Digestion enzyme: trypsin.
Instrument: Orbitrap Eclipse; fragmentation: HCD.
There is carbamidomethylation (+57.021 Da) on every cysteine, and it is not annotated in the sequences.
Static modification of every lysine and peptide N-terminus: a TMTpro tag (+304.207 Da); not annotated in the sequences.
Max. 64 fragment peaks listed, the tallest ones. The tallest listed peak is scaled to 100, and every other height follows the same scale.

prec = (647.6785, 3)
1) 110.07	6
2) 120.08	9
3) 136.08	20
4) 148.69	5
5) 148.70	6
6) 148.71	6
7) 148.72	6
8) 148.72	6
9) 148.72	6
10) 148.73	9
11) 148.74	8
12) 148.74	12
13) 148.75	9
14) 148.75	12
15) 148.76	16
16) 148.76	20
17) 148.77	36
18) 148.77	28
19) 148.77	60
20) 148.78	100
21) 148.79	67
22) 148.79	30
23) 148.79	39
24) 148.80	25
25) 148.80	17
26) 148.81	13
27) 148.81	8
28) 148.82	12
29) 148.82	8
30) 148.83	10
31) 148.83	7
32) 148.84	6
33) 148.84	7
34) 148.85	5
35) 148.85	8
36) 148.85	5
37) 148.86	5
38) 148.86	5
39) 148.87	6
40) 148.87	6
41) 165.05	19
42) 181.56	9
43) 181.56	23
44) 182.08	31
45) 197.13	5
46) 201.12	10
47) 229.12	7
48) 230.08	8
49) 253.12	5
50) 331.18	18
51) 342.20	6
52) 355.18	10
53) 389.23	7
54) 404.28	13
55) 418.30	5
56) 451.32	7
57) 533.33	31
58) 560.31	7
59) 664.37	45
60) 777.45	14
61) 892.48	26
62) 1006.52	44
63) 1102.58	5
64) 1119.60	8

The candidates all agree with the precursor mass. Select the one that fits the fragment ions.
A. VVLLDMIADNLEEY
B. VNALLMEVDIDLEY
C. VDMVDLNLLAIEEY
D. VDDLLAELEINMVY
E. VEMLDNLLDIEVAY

E fits best. Matched ions (b and y): 2 for A, 2 for B, 2 for C, 2 for D and 9 for E.

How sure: near certain
Assignments: 136.08 (Imm-Y) | 182.08 (y(1)) | 253.12 (y(2)) | 342.20 (int(LLD)) | 404.28 (b(1)) | 533.33 (b(2)) | 664.37 (b(3)) | 777.45 (b(4)) | 892.48 (b(5)) | 1006.52 (b(6)) | 1102.58 (b(7)-NH3) | 1119.60 (b(7))